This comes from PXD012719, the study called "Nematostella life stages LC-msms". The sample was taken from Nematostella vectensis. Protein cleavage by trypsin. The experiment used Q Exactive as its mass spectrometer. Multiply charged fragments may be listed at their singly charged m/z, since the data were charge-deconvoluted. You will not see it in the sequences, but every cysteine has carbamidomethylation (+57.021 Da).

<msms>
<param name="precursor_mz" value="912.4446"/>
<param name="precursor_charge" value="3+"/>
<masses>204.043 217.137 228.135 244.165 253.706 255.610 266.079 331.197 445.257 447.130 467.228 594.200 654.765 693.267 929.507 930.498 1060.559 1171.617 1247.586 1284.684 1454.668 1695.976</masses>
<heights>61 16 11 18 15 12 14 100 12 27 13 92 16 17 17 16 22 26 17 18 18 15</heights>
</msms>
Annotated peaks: y2 +PK 244.17, y3 +S 331.20, y8 929.51, y10 +EI 1171.62, y11 +I 1284.68, b1 +(carb)-C 204.04, b3 +DQ 447.13, b4 +F 594.20, b5 +V 693.27, internal-VQ 228.14
Match: (carb)-CDQFVQEYGPALIEILEQEVSPK
Conf.: 40%
Close rivals: another sequence or form 60%
Precursor neutral mass: 2734.312 Da